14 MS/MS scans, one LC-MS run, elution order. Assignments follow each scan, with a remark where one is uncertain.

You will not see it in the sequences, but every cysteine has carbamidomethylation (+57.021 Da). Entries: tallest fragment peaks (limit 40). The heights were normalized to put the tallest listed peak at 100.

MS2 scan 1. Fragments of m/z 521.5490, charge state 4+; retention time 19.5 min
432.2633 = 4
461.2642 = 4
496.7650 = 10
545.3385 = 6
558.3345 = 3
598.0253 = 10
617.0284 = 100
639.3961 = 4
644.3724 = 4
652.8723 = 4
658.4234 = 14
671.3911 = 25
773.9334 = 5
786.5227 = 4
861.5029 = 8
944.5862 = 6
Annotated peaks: {"y3": 432.2633, "y4": 545.3385, "y5": 658.4234, "y6": 786.5227, "y8": 944.5862, "y16(3+)": 598.0253, "y17(3+)": 617.0284, "y18(3+)": 671.3911, "b10-H2O(2+)": 496.7650}
Possible identities:
#1 AYGGVVRGLHESAKLIEKR (90%)

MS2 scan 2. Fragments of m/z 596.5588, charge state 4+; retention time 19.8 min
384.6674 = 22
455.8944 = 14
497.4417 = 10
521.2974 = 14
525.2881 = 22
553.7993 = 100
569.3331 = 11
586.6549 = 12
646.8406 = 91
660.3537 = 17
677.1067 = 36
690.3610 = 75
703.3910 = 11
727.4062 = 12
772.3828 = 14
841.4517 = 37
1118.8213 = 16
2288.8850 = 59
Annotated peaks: {"y9(2+)": 525.2881, "y10(2+)": 553.7993, "y11(2+)": 646.8406, "y12(2+)": 690.3610, "b5": 569.3331, "b7": 727.4062, "b8": 841.4517}
Possible identities:
#1 ALRLDTGNYSWGSEATTRKTR (90%)

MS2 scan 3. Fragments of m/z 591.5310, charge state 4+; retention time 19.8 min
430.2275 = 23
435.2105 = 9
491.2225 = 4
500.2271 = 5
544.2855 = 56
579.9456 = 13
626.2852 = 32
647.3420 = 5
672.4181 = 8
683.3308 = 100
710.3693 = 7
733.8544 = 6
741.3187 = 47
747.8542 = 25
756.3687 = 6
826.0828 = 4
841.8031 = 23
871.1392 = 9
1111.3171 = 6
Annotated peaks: {"y5": 626.2852, "y6": 741.3187, "y7(2+)": 435.2105, "b8(2+)": 430.2275, "b10(2+)": 544.2855, "b12(2+)": 683.3308, "b13(2+)": 747.8542, "b15(3+)": 579.9456, "y8-NH3(2+)": 491.2225}
Possible identities:
#1 GGRRIGFDLDYDEKDSSYNR (90%)

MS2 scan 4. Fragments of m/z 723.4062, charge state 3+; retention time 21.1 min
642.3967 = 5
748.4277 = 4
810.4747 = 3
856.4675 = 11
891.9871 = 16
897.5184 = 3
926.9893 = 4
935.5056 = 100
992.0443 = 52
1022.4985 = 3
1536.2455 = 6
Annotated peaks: {"y6": 642.3967, "y8": 810.4747, "y9": 897.5184, "y14(2+)": 748.4277, "y16(2+)": 856.4675, "y17(2+)": 891.9871, "y18(2+)": 935.5056, "y19(2+)": 992.0443, "y18-NH3(2+)": 926.9893}
Possible identities:
#1 GKISASESRLIESPAPGIISR (90%)

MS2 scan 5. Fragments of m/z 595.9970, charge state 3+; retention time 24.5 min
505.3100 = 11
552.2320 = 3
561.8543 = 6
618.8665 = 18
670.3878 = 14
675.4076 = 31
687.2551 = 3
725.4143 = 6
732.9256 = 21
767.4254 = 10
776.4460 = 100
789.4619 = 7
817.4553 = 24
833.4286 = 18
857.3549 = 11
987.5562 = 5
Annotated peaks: {"y8(2+)": 505.3100, "y9(2+)": 561.8543, "y10(2+)": 618.8665, "y11(2+)": 675.4076, "y12(2+)": 732.9256, "y13(2+)": 776.4460, "y5-NH3": 725.4143, "y13-H2O(2+)": 767.4254}
Possible identities:
#1 SFSDLNLGPIPKRWR (90%)

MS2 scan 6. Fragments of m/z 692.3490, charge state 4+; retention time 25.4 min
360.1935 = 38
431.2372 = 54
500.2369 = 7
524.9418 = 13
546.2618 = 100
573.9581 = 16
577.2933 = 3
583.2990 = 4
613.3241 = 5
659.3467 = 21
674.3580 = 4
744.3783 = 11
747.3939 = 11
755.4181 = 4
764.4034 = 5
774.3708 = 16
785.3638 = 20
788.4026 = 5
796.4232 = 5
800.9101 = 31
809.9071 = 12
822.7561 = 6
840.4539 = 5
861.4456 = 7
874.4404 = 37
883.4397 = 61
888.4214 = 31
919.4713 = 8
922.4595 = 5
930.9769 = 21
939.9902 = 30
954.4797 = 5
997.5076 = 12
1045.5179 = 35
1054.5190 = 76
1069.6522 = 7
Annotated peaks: {"y4": 360.1935, "y5": 431.2372, "y6": 546.2618, "y7": 659.3467, "y8": 774.3708, "y9": 888.4214, "b5": 500.2369, "b6": 613.3241, "b14(2+)": 809.9071, "b15(2+)": 883.4397, "b16(2+)": 939.9902, "b18(2+)": 1054.5190, "b14-H2O(2+)": 800.9101, "b15-H2O(2+)": 874.4404, "b16-H2O(2+)": 930.9769, "b18-H2O(2+)": 1045.5179}
Possible identities:
#1 EAADLIKKGKMCCLFINDLDAGAGR (90%)

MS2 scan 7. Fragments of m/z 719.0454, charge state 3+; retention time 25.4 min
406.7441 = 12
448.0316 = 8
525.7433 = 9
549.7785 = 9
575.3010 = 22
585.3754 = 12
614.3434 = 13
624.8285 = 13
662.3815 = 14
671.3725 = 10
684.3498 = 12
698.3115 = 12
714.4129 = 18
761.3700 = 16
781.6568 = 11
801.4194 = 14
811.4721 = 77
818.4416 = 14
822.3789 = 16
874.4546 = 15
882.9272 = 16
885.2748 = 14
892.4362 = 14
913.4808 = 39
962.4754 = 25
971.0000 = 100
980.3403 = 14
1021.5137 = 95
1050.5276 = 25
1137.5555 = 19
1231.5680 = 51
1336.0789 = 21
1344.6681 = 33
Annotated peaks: {"y5": 585.3754, "y6": 714.4129, "y7": 811.4721, "y15(2+)": 913.4808, "y16(2+)": 971.0000, "y17(2+)": 1021.5137, "b10": 1231.5680, "b11": 1344.6681, "y16-NH3(2+)": 962.4754}
Possible identities:
#1 ITDSSQQRWEIPETVIPR (90%)

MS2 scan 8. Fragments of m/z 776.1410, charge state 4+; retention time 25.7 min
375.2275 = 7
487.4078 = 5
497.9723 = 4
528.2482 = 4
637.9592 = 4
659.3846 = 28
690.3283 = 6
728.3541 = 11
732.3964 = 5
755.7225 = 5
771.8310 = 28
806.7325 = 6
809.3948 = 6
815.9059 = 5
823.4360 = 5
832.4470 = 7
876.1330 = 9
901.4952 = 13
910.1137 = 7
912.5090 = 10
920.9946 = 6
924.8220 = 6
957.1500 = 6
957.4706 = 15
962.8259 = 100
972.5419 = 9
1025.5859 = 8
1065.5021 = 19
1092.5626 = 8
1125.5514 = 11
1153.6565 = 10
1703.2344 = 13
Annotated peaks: {"y6": 659.3846, "y8": 901.4952, "y9": 972.5419, "y22(3+)": 832.4470, "y25(3+)": 962.8259, "b18(2+)": 1065.5021}
Possible identities:
#1 SQDFEMAGSHRDREIELKAEIANVLSR (60%)

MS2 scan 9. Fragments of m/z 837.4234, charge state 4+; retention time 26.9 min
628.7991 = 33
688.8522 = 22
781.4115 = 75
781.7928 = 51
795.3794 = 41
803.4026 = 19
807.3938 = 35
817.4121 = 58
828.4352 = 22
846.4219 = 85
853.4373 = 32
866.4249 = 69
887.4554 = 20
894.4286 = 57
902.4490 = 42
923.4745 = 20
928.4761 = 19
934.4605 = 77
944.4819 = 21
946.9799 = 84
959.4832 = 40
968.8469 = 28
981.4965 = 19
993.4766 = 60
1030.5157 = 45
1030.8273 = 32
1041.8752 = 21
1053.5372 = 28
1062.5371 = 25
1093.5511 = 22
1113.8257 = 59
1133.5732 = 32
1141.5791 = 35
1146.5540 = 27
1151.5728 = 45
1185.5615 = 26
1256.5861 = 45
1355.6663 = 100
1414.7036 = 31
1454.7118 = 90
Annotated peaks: {"y9": 934.4605, "y17(2+)": 946.9799, "b7": 795.3794, "b8": 866.4249, "b10": 1141.5791, "b11": 1256.5861, "b11(2+)": 628.7991, "b12": 1355.6663, "b13": 1454.7118, "y10-NH3": 1030.5157}
Possible identities:
#1 ASYTMQLAKFDVVPQHIQNQLSSKDQEVAA (60%)

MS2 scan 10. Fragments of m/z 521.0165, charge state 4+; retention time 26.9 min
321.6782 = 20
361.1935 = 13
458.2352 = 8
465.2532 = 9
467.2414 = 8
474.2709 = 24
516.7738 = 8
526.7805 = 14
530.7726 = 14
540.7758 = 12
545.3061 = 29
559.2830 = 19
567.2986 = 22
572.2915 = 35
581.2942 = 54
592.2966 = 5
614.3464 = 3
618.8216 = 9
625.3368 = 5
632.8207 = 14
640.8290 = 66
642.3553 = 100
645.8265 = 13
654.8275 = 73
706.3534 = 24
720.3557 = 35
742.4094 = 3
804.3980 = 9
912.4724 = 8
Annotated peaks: {"y4": 474.2709, "y5": 545.3061, "y6": 642.3553, "y6(2+)": 321.6782, "b8(2+)": 465.2532, "b9(2+)": 530.7726, "b10(2+)": 581.2942, "b11(2+)": 654.8275, "b12(2+)": 720.3557, "b14(2+)": 804.3980, "y6-NH3": 625.3368, "b8-NH3": 912.4724, "b10-H2O(2+)": 572.2915, "b11-H2O(2+)": 645.8265}
Possible identities:
#1 IDRRGSLMMTFMPAIGER (90%)

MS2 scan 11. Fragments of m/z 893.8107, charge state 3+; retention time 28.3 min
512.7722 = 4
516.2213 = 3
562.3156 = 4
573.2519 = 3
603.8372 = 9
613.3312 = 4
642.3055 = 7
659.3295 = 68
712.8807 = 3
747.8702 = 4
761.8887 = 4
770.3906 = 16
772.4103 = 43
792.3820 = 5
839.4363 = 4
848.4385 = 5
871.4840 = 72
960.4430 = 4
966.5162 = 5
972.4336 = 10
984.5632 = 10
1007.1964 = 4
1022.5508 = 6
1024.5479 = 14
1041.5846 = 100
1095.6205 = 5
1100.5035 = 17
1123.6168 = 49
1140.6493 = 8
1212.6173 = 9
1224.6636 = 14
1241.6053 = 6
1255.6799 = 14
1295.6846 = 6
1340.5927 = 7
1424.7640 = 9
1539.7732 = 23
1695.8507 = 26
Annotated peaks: {"y5": 659.3295, "y6": 772.4103, "y7": 871.4840, "y8": 984.5632, "y9": 1041.5846, "y10": 1140.6493, "y11": 1255.6799, "y22(2+)": 1212.6173, "b10": 1024.5479, "b10(2+)": 512.7722, "b11": 1123.6168, "b11(2+)": 562.3156, "b12": 1224.6636, "b13": 1295.6846, "b14": 1424.7640, "b14(2+)": 712.8807, "b15": 1539.7732, "b15(2+)": 770.3906, "b17": 1695.8507, "b17(2+)": 848.4385, "y5-NH3": 642.3055, "b12-H2O(2+)": 603.8372, "b15-NH3(2+)": 761.8887, "b17-H2O(2+)": 839.4363, "a11": 1095.6205}
Possible identities:
#1 ALAALQGRDQVTAEDVGIVIPNCLR (99%)

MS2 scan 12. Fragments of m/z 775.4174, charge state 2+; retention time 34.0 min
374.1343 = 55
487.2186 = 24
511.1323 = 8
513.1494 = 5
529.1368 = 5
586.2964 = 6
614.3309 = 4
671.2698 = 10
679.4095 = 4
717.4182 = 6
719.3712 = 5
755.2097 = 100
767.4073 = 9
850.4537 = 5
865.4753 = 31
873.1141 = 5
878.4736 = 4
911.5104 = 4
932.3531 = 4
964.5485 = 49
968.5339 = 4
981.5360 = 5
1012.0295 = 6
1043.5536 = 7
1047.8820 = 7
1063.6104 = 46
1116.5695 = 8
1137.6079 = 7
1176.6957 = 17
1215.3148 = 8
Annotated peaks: {"y6": 679.4095, "y8": 865.4753, "y9": 964.5485, "y10": 1063.6104, "y11": 1176.6957, "b3": 374.1343, "b4": 487.2186, "b5": 586.2964}
Possible identities:
#1 [Acetyl]-MEALVVDAGSKFLK (90%)

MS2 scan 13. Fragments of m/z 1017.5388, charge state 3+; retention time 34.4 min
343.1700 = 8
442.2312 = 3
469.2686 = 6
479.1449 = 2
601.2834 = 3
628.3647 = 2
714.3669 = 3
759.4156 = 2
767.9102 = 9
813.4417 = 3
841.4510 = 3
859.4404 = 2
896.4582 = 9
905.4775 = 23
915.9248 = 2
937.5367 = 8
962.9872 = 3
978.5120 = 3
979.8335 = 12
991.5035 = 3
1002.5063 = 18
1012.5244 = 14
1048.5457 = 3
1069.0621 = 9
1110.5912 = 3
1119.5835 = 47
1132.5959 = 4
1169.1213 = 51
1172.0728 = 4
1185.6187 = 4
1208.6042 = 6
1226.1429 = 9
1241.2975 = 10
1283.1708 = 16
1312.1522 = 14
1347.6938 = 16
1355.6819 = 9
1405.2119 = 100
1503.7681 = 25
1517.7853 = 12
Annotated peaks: {"y8": 937.5367, "y8(2+)": 469.2686, "y14(2+)": 767.9102, "y15(2+)": 841.4510, "y16(2+)": 905.4775, "y17(2+)": 962.9872, "y18(2+)": 1012.5244, "y19(2+)": 1069.0621, "y20(2+)": 1119.5835, "y21(2+)": 1169.1213, "y23(2+)": 1283.1708, "y24(2+)": 1347.6938, "y25(2+)": 1405.2119, "b5": 601.2834, "b6": 714.3669, "b7": 813.4417, "y14-NH3": 1517.7853, "y20-H2O(2+)": 1110.5912, "b18-NH3(2+)": 991.5035, "b19-H2O(2+)": 1048.5457}
Possible identities:
#1 IKDEDIVTLVDQFPGQSIDFFGALRAR (99%)

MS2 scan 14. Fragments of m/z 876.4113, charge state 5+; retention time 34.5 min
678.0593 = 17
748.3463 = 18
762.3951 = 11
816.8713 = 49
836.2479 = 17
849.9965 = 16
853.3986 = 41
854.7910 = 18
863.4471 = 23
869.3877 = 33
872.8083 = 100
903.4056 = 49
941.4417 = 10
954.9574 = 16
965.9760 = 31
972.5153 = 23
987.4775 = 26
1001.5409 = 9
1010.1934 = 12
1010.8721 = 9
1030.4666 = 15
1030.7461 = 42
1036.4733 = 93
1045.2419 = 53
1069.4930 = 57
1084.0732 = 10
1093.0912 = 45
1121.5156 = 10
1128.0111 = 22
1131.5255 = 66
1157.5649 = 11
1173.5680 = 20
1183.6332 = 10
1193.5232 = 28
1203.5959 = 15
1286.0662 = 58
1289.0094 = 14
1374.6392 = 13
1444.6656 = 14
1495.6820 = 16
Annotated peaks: {"y7": 762.3951, "y8": 863.4471, "y13": 1495.6820, "y13(2+)": 748.3463, "y14(2+)": 816.8713, "y16(2+)": 954.9574, "y21(2+)": 1286.0662, "y22(3+)": 903.4056, "b11": 987.4775, "b12": 1173.5680, "b15": 1444.6656, "p-H2O(5+)": 872.8083}
Possible identities:
#1 GGSGGDDVKTLWVGDLLHWMDETYLHTCFSHTNEVSSVK (90%)

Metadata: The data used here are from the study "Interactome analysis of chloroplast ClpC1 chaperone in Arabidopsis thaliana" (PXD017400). The sample analysed here came from Arabidopsis thaliana. Experimental condition: material: rosette leaf, StrepTactin affinity eluate. For digestion, trypsin was used. MS instrument: Q Exactive.